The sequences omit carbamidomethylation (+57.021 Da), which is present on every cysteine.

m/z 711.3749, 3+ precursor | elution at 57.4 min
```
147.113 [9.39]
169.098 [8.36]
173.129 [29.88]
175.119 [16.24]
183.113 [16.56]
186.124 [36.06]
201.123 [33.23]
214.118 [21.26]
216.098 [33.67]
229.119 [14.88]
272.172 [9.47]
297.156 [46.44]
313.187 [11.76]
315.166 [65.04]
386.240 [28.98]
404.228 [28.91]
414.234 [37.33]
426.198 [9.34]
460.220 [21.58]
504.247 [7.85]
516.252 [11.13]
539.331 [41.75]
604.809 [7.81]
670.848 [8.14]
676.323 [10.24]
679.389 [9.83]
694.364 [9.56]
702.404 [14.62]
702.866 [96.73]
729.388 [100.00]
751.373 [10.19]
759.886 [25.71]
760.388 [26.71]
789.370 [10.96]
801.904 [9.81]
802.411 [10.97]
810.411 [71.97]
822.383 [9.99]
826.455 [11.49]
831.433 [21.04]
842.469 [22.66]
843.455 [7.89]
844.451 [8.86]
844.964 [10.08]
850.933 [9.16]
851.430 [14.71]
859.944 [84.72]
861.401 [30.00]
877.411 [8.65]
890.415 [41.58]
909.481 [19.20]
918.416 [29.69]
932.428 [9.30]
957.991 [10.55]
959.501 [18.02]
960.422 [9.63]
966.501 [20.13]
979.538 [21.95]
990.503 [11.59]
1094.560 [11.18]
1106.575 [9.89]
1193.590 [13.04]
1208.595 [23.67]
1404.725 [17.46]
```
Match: VTNVVTNPVNDHLPLDAASR
Confidence in the match: 99%
Modified residues: none | Elemental formula: C91H150N28O31 | Theoretical neutral mass: 2131.1022 Da | Error: +0.3 ppm | Bond coverage: 13 of 19 | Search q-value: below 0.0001 | Protein: DNA recombination-mediator protein A (Esi_0031_0116, D8LKY0) | Species: Ectocarpus siliculosus | Precursor neutral mass: 2131.103 Da | Residues whose order the peaks leave open: V1-T2, P8-V9, P14-D16, A17-S19
Ions assigned: 173.129 is a_2, 175.119 is y_1, 183.113 is b_2-18, 186.124 is internal NV-28, 201.123 is b_2, 214.118 is internal NV, 216.098 is internal TN, 229.119 is internal LD, 297.156 is b_3-18, 313.187 is internal NVV, 315.166 is b_3, 386.240 is a_4, 404.228 is y_4, 414.234 is b_4, 426.198 is internal PVND, 604.809 is y_11^2, 702.866 is y_13^2, 729.388 is y_7, 751.373 is y_14-17^2, 759.886 is y_14^2, 760.388 is y_14^2 13C, 801.904 is y_15-17^2, 802.411 is y_15-17^2 13C, 810.411 is y_15^2, 842.469 is y_8, 850.933 is y_16-18^2, 851.430 is y_16-17^2, 859.944 is y_16^2, 909.481 is y_17^2, 957.991 is y_18-17^2, 966.501 is y_18^2, 979.538 is y_9, 1094.560 is y_10, 1208.595 is y_11, 1404.725 is y_13

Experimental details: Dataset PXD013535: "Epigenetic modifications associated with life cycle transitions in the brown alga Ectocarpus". The sample was prepared from Ectocarpus siliculosus. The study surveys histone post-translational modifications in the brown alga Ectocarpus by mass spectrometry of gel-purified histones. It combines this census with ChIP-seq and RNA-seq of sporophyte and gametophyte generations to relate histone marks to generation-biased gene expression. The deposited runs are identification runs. Recorded for this sample: strain: Ec32; material: histones from isolated nuclei; extract: acid-extracted histones, SDS-PAGE gel band, protease digest. The proteins had been digested by trypsin. Data were collected with HCD fragmentation on Q Exactive HF-X.